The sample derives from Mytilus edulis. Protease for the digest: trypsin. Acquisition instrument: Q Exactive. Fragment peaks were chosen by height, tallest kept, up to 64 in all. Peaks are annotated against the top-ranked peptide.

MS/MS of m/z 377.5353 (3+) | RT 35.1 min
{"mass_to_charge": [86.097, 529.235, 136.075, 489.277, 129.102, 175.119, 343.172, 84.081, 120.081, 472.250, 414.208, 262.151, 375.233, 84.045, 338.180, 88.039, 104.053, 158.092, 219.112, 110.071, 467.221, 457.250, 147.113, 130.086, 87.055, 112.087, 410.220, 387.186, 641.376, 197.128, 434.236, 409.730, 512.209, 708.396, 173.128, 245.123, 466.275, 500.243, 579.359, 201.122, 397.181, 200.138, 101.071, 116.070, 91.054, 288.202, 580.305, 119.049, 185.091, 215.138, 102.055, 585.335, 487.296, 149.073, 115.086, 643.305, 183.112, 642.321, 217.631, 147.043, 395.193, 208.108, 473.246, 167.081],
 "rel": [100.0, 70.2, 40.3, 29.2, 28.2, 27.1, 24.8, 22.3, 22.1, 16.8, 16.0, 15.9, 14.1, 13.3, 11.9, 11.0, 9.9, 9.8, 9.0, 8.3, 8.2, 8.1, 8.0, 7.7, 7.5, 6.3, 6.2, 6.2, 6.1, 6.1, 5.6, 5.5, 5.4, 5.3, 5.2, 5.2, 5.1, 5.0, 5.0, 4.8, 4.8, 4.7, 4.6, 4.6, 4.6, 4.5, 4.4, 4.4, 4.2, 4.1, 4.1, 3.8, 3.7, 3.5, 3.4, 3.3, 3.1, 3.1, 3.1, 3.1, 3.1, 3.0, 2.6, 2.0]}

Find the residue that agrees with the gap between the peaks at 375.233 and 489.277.
With a residue mass of 114.043, asparagine (N) matches the gap of 114.044.

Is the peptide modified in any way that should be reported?
No, there is none to report.

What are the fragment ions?
| m/z | ion |
|---|---|
| 86.10 | immonium L/I |
| 529.24 | b5 |
| 489.28 | y4 |
| 175.12 | y1 |
| 343.17 | b3 |
| 472.25 | y4-NH3 |
| 414.21 | b4 |
| 262.15 | y2 |
| 375.23 | y3 |
| 88.04 | immonium D |
| 158.09 | y1-NH3 |
| 87.06 | immonium N |
| 112.09 | immonium R-NH3 |
| 512.21 | b5-NH3 |
| 173.13 | int(LS-CO) |
| 245.12 | y2-NH3 |
| 201.12 | int(LS) |
| 397.18 | b4-NH3 |
| 585.34 | y5-NH3 |
| 183.11 | int(LS-H2O) |
| 642.32 | b6 |

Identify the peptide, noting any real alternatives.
{"RADADINLSR": 0.99}

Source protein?
FNBP1 (MEDL_18823, A0A8S3R946), residues 156 to 165.